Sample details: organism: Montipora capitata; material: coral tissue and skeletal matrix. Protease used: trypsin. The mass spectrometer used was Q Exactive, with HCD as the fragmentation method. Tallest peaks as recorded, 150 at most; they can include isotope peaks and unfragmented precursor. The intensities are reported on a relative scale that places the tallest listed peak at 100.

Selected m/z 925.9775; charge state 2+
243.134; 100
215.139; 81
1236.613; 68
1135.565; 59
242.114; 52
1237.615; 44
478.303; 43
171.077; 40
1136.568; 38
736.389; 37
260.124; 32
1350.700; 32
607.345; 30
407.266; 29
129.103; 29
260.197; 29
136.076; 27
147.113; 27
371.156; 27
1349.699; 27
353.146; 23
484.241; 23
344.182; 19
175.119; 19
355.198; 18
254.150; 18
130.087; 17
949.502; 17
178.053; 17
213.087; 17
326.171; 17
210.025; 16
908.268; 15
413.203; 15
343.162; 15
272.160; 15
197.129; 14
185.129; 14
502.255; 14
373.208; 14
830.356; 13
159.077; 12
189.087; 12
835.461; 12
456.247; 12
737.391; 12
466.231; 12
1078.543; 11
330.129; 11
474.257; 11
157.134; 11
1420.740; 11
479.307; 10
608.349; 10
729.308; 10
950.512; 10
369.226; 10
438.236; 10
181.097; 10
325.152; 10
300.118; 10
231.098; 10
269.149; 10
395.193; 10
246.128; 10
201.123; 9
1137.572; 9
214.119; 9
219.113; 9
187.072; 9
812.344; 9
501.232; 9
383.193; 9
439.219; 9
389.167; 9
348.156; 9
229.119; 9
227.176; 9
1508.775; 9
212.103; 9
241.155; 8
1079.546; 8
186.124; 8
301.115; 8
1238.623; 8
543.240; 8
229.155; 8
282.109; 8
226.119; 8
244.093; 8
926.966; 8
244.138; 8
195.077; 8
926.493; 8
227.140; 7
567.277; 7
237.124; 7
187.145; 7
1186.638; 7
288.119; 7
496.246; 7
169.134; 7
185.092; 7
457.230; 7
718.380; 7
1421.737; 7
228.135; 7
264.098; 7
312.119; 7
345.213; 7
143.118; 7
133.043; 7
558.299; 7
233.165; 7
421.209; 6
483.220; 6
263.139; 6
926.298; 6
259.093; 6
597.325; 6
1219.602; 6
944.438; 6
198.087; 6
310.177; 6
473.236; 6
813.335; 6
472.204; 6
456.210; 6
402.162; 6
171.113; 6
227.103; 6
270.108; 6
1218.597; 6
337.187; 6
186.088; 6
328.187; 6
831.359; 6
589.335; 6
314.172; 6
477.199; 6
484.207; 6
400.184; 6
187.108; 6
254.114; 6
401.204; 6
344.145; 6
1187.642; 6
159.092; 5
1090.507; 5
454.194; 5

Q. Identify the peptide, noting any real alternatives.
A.
- LETSALTGENVEEAFLK: very high

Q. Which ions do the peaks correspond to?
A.
y1-H2O 129.103
y1-NH3 130.087
y1 147.113
AL-CO internal 157.134
SA internal 159.077
TS-H2O internal 171.077
AL internal 185.129
NV-CO internal 186.124
GE internal 187.072
TS internal 189.087
VE-CO internal 201.123
ET-H2O internal 213.087
NV internal 214.119
a2 215.139
AF internal 219.113
VE internal 229.119
ET internal 231.098
TSA-H2O internal 242.114
b2 243.134
EN internal 244.093
b2 isotope 244.138
SAL-H2O internal 254.150
EE internal 259.093
TSA internal 260.124
y2 260.197
TGE-H2O internal 270.108
SAL internal 272.160
TGE internal 288.119
GEN internal 301.115
EEA-H2O internal 312.119
ENV-H2O internal 325.152
b3-H2O 326.171
EEA internal 330.129
ENV internal 343.162
b3 344.182
EAF internal 348.156
TSAL internal 373.208
ETSA internal 389.167
GENV internal 400.184
LTGE internal 401.204
TGEN internal 402.162
y3 407.266
b4-H2O 413.203
ENVE internal 472.204
a5 474.257
EEAF internal 477.199
y4 478.303
y4 isotope 479.307
b5-H2O 484.241
b5 502.255
y5-H2O 589.335
b6-H2O 597.325
y5 607.345
y5 isotope 608.349
y6-H2O 718.380
y6 736.389
y6 isotope 737.391
y7 835.461
y8 949.502
y8 isotope 950.512
y9 1078.543
y9 isotope 1079.546
y10 1135.565
y10 isotope 1136.568
y10 2nd isotope 1137.572
y11-H2O 1218.597
y11-H2O isotope 1219.602
y11 1236.613
y11 isotope 1237.615
y11 2nd isotope 1238.623
y12 1349.699
y12 isotope 1350.700
y13 1420.740
y13 isotope 1421.737

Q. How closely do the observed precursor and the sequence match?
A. The deviation from the calculated m/z of 925.9727 is +5.1 ppm.

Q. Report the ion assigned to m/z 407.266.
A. It is y3 at m/z 407.266: the last 3 residues (FLK), charge 1+.

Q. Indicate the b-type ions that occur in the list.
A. b2, b3 and b5.

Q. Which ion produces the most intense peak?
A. That peak, m/z 243.134, is b2: the first 2 residues (LE), charge 1+.